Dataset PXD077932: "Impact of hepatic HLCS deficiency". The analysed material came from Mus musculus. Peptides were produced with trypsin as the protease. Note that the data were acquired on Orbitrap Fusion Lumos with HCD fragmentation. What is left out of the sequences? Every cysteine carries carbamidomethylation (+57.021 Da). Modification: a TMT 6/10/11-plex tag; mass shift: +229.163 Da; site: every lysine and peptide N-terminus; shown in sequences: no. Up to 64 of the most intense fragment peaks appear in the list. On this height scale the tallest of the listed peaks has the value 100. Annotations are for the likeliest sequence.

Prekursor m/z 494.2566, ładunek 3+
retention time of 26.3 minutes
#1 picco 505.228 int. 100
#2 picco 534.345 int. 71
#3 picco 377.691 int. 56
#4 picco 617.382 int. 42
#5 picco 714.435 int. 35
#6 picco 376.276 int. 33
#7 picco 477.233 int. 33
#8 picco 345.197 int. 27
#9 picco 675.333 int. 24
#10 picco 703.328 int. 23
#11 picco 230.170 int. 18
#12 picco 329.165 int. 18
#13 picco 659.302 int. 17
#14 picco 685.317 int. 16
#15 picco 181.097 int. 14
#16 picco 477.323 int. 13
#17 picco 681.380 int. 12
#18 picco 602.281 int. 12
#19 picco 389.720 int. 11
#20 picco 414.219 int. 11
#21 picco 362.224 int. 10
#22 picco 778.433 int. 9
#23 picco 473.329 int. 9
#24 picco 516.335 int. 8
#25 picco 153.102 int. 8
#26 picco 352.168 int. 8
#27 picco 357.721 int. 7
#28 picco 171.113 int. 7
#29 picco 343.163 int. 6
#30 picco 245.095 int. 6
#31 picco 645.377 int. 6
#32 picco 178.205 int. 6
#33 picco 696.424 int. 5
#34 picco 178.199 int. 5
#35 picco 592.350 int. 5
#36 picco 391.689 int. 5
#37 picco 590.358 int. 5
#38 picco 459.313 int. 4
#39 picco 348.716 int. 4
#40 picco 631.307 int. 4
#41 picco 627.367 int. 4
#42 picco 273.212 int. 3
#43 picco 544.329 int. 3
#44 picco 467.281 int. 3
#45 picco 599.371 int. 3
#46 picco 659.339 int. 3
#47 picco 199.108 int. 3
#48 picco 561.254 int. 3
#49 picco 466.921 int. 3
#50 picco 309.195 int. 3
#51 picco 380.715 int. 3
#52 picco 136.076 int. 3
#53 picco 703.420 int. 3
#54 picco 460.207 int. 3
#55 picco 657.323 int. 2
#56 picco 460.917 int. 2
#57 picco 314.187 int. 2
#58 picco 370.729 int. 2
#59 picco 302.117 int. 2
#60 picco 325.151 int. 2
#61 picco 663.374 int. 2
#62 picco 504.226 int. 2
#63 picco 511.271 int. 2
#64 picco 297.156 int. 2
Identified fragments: y1 at 376.28, y2 at 477.32, y3 at 534.35, y4 at 681.38, y5 at 778.43, y5(2+) at 389.72, b1 at 345.20, b2 at 505.23, b3 at 602.28, b4 at 703.33, y2-H2O at 459.31, y3-H2O at 516.34, y4-CH4SO at 617.38, y4-H2O at 663.37, y5-CH4SO at 714.44, y5-CH4SO(2+) at 357.72, y5-H2O(2+) at 380.72, b4-H2O at 685.32, a2 at 477.23, a4 at 675.33, PT-CO internal at 171.11, PT-H2O internal at 181.10, PT internal at 199.11, PM[Oxidation] internal at 245.10, PM[Oxidation]G internal at 302.12, intact tag at 230.17
Rank 1: DCPTPM[Oxidation]GTK (99%)
Chemical formula: C56[13C]8H107N13[15N]2O20S2 | Share of listed intensity explained: 69% | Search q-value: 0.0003 | Measured neutral mass: 1479.748 Da | Residues whose order the peaks leave open: none